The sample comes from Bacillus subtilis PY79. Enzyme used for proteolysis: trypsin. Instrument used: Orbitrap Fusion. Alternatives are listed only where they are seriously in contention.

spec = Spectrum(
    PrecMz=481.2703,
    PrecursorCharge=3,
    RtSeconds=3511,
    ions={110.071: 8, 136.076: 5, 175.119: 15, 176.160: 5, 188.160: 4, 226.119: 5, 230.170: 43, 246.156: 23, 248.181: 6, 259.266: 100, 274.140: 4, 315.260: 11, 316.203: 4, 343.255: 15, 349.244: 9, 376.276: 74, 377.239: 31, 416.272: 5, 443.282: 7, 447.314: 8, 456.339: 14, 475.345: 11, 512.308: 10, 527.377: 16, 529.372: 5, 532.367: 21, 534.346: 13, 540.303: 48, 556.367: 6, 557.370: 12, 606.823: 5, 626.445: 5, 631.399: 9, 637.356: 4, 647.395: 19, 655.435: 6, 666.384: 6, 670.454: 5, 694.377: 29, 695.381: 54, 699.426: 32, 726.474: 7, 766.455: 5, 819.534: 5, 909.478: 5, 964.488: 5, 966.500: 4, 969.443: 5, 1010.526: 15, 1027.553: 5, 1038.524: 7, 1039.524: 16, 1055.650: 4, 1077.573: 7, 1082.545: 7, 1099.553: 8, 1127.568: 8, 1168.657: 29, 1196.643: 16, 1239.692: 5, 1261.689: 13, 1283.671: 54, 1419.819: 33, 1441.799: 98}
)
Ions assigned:
- y1, 175.119
- y2, 246.156
- y10, 1099.553
- b1, 343.255
- b2, 456.339
- b3, 527.377
- b4, 655.435
- b5, 726.474
- b9, 1196.643
- y9-NH3, 969.443
- a1, 315.260
- a9, 1168.657
- p, 1441.799
- Y immonium, 136.076
- whole tag, 230.170
Match: (tmt)-LLAQAVYGEAR and a sodium ion in place of a proton (+21.982 Da), position not fixed by the fragments (confidence 0.40)
Precursor neutral mass: 1440.789 Da